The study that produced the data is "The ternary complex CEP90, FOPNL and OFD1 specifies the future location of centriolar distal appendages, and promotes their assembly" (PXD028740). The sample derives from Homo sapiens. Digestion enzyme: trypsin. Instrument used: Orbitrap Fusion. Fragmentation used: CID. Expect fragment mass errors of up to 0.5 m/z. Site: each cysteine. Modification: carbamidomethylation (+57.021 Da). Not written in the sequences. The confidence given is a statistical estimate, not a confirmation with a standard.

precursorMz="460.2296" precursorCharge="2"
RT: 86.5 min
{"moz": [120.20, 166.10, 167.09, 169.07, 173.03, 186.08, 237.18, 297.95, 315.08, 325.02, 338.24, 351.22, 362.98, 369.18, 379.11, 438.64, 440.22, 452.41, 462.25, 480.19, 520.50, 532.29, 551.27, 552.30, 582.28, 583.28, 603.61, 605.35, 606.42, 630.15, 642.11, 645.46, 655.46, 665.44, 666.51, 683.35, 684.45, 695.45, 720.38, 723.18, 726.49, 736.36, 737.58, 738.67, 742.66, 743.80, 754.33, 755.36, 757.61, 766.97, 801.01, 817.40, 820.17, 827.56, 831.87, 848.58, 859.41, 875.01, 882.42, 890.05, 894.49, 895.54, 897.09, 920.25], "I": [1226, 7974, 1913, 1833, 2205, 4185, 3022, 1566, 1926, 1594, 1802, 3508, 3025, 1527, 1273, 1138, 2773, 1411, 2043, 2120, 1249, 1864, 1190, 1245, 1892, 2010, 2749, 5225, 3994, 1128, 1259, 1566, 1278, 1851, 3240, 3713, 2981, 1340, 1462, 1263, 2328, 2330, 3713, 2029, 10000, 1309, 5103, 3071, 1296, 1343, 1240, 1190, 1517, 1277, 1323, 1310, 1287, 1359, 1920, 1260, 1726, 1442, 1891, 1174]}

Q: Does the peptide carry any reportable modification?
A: The answer is no.

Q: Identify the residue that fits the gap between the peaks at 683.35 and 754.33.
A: The observed gap, 70.98, agrees with the residue mass of alanine (A), 71.04.

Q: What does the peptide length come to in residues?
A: Residues: 9.

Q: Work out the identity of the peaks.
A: y1+ +F = 166.10; y2+ +A = 237.18; y3+ +T = 338.24; y6+ +PGL = 605.35; b2+ +GQ = 186.08; b3+ +E = 315.08; b6+ +PGL = 582.28; b7+ +T = 683.35; b8+ +A = 754.33; b2-NH3+ = 169.07; b8-H2O+ = 736.36; imm. F = 120.20; b8+ isotope = 755.36

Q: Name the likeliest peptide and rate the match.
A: {"GQEPGLTAF": "98%"}

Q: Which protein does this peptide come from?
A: Ankyrin repeat domain-containing protein 11 (ANKRD11, Q6UB99), residues 1312 to 1320.

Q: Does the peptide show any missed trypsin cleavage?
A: No, none.

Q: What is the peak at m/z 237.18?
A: The identity of the m/z 237.18 peak is y2+: the last 2 residues (AF), charge 1+.

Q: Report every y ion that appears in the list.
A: y1, y2, y3 and y6.